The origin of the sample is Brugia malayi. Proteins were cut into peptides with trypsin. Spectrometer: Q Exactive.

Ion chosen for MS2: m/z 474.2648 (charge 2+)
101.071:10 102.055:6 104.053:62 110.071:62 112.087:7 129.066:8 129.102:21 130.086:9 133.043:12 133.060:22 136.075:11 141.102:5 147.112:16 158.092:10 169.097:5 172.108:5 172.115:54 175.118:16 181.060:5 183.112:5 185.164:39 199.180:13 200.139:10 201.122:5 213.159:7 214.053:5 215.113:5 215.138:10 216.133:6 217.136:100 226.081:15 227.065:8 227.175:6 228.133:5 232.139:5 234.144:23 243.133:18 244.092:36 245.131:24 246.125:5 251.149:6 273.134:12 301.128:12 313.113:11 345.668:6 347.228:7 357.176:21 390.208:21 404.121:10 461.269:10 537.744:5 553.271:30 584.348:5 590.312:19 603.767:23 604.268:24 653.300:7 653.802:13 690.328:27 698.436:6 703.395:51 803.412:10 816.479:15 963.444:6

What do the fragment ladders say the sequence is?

A precursor at m/z 474.2648 with charge 2+ means a neutral mass of 946.515 Da.

Beginning at water plus a proton (19.018), read the y ions from the C-terminus:
y1 147.112: +128.094 = K
y2 234.144: +87.032 = S
y3 347.228: +113.084 = L/I
y4 461.269: +114.041 = N
y5 590.312: +129.043 = E
y6 703.395: +113.083 = L/I
y7 816.479: +113.084 = L/I
From the final y ion to the whole peptide (MH+): 131.04 = M

The matching sequence is MLIENLSK, which has a calculated mass of 946.516 Da. The masses do not tell L from I, so that choice is not read from the ladders.

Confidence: 0.99
Ions assigned:
217.136 a2
104.053 imm(M)
703.395 y6
245.131 b2
234.144 y2
129.102 y1-H2O
357.176 internal IEN
590.312 y5
147.112 y1
816.479 y7
461.269 y4
130.086 y1-NH3
347.228 y3
216.133 y2-H2O
102.055 imm(E)
Probable second peptide in the scan: IVDQC[+57.0215]IHYGTGR, charge 3, m/z 473.57; its peaks: y1 175.118, b2 213.159, y2 232.139, y4 390.208, y5 553.271, y6 690.328, y7 803.412, y8 963.444